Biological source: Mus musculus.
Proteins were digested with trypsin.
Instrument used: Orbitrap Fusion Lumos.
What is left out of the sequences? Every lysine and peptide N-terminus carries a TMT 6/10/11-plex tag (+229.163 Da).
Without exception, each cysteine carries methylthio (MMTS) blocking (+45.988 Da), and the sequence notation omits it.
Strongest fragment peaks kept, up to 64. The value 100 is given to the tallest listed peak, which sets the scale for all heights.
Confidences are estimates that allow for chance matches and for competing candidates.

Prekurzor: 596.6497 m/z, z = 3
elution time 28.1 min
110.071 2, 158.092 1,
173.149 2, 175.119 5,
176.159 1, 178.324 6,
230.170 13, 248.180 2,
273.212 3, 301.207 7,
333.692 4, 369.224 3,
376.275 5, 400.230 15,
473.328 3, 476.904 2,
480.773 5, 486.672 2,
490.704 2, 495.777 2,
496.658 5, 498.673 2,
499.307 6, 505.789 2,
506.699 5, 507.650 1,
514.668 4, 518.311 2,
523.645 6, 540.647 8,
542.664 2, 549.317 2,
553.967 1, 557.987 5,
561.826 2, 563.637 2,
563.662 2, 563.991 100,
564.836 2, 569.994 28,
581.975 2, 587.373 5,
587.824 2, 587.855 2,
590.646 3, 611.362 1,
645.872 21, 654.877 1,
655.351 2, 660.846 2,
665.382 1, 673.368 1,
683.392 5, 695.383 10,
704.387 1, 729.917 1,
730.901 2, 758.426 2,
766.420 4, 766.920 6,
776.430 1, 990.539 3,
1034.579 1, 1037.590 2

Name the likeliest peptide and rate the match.
APTPSPVRSVS[Phospho]PAGR, near certain, 99%

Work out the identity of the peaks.
precursor-H3PO4+++: 563.991
b11-H3PO4++: 645.872
y4: 400.230
whole tag: 230.170
y14-H3PO4++: 695.383
b1: 301.207
b3: 499.307
y1: 175.119
b5: 683.392
a1: 273.212
precursor-H2O+++: 590.646
b8++: 518.311
y7-H3PO4: 655.351
b14-H3PO4++: 758.426
b9++: 561.826
b13-H3PO4++: 729.917
b5-H2O: 665.382
b10++: 611.362
y1-NH3: 158.092